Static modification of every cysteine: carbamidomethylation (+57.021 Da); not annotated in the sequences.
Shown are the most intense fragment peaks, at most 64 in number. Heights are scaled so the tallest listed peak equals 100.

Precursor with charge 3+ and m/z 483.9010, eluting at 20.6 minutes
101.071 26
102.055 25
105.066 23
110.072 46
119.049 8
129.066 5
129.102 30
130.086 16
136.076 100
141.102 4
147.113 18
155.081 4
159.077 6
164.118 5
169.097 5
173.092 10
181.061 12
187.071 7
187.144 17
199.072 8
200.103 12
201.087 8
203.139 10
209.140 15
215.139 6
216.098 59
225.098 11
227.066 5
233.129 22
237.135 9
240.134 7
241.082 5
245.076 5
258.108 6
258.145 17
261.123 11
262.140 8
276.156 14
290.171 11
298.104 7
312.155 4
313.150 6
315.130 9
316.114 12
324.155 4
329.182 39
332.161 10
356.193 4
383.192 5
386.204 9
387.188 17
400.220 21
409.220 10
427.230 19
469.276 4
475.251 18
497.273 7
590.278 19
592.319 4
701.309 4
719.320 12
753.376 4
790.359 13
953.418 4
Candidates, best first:
1. SQLAPYAEDAQEK - confident, 99%
Modified residues: none | Elemental formula: C62H96N16O24 | Calculated monoisotopic mass: 1448.6783 Da | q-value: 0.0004 | From protein: Apolipoprotein A-IV (APOA4, F6RZ27) | Measured neutral mass: 1448.681 Da | Order taken from the database: S1-Q2, A10-Q11
Fragment assignments: 147.113 is y1 | 276.156 is y2 | 475.251 is y4 | 590.278 is y5 | 719.320 is y6 | 790.359 is y7 | 953.418 is y8 | 216.098 is b2 | 329.182 is b3 | 400.220 is b4 | 497.273 is b5 | 129.102 is y1-H2O | 130.086 is y1-NH3 | 258.145 is y2-H2O | 386.204 is y3-H2O | 387.188 is y3-NH3 | 701.309 is y6-H2O | 199.072 is b2-NH3 | 312.155 is b3-NH3 | 383.192 is b4-NH3 | 469.276 is a5 | 141.102 is int. AP-CO | 159.077 is int. DA-CO | 169.097 is int. AP | 173.092 is int. AE-CO | 187.071 is int. DA | 200.103 is int. AQ | 201.087 is int. AE | 227.066 is int. ED-H2O | 233.129 is int. PY-CO | 245.076 is int. ED | 258.108 is int. QE | 261.123 is int. PY | 298.104 is int. AED-H2O | 315.130 is int. DAQ | 316.114 is int. AED | 332.161 is int. APY | 101.071 is Imm-Q | 102.055 is Imm-E | 136.076 is Imm-Y

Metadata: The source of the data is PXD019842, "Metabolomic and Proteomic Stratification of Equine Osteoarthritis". Material from Equus caballus was analysed. Recorded for this sample: material: synovial fluid; extract: ProteoMiner depleted. The digesting enzyme was trypsin. Tandem mass spectra were obtained on Q Exactive.